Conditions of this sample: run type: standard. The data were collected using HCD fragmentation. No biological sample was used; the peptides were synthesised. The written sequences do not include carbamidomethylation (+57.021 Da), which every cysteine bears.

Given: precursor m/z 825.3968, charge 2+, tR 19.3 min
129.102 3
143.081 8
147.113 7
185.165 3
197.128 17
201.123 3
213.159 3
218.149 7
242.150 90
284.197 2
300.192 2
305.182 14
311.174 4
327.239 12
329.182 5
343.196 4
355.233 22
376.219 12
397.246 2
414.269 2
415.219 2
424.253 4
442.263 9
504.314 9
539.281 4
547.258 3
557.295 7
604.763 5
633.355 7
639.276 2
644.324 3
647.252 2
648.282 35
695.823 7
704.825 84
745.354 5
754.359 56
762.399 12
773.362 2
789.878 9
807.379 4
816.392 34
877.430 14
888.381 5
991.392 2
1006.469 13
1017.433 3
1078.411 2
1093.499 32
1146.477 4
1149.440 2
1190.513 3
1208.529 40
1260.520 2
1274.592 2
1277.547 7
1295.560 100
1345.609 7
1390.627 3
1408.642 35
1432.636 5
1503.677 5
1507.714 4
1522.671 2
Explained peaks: y1 147.113; y2 218.149; y3 305.182; y4 376.219; y5 504.314; y6 633.355; y7 762.399; y8 877.430; y9 1006.469; y10 1093.499; y10 2+ 547.258; y11 1208.529; y11 2+ 604.763; y12 1295.560; y12 2+ 648.282; y13 1408.642; y13 2+ 704.825; y14 1507.714; y14 2+ 754.359; y15 2+ 789.878; b2 143.081; b3 242.150; b4 355.233; b5 442.263; b6 557.295; b7 644.324; b8 773.362; b10 1017.433; b11 1146.477; b13 1345.609; b14 1432.636; b15 1503.677; y1-H2O 129.102; y2-NH3 201.123; y11-H2O 1190.513; y12-H2O 1277.547; y12-H2O 2+ 639.276; y13-H2O 1390.627; y13-H2O 2+ 695.823; y14-H2O 2+ 745.354; b5-H2O 424.253; b6-H2O 539.281; a4 327.239; a5 414.269; precursor-H2O 2+ 816.392; internal-VL-CO 185.165; internal-VL 213.159; internal-AVL 284.197; internal-VLS 300.192; internal-EKA 329.182; internal-VLSD 415.219
Peptide: AAVLSDSEDEEKASAK (99%)
Mods: none
Formula: C67H112N18O30
Share of listed intensity explained: 94%
Precursor neutral mass: 1648.779 Da
Residues the ladder does not order: none